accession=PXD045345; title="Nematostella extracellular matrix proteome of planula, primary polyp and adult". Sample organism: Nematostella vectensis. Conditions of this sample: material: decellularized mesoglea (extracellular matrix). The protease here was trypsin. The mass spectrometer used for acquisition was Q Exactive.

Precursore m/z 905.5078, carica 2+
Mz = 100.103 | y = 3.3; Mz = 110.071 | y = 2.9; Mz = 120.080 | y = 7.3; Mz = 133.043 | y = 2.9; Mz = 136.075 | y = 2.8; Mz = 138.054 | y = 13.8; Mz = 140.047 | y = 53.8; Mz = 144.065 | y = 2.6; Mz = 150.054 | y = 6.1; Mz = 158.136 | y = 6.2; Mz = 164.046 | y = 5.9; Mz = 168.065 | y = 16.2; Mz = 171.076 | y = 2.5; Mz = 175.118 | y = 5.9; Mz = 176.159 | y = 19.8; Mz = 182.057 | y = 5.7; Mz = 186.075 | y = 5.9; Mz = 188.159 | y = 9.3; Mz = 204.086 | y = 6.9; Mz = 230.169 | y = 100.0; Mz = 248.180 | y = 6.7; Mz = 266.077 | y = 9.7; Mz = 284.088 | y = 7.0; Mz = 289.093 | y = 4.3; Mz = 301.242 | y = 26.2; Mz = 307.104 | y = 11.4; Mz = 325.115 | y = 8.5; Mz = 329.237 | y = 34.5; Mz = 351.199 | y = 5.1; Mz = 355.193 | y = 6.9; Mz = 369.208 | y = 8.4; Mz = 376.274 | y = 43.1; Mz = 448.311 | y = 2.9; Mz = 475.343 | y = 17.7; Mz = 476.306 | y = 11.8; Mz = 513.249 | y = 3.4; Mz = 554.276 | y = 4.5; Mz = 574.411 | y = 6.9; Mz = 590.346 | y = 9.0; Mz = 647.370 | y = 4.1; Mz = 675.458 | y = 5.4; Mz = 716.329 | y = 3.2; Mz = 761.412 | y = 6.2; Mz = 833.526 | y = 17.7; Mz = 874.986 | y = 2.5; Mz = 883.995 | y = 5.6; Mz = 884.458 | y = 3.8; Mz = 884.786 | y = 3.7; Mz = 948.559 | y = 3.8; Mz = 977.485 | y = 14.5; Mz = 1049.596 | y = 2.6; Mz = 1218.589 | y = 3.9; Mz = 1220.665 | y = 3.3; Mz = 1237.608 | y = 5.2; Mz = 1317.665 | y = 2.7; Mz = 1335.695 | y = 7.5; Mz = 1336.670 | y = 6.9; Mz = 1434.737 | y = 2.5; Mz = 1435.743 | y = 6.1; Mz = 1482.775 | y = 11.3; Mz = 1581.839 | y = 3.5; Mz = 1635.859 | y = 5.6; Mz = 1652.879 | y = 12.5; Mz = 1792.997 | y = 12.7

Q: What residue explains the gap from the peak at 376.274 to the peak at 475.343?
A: Gap 99.069: valine (V), residue mass 99.068.

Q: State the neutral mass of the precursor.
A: 1809.001 Da, obtained as 2 × (m/z − 1.00728).

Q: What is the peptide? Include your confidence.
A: [TMT6plex]-VFNGNTDGTTVVK[TMT6plex] (prob. 99%)

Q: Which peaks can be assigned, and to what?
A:
230.169  whole tag
376.274  y1
329.237  b1
301.242  a1
475.343  y2
833.526  y6
977.485  b7
476.306  b2
590.346  b3
120.080  imm. F
574.411  y3
761.412  b5
675.458  y4
647.370  b4
1218.589  b10-H2O
948.559  y7
1220.665  y10
448.311  a2
1317.665  b11-H2O
1049.596  y8
1434.737  b12

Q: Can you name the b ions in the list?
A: b1, b2, b3, b4, b5, b7 and b12.

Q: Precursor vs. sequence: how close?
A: Theoretical m/z = 905.5092, thus error = -1.5 ppm.

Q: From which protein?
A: F5/8 type C domain-containing protein (NEMVEDRAFT_v1g136261, A7SX26), residues 95 to 107; number of other genes with the same peptide: 2.

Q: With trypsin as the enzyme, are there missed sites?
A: It has none.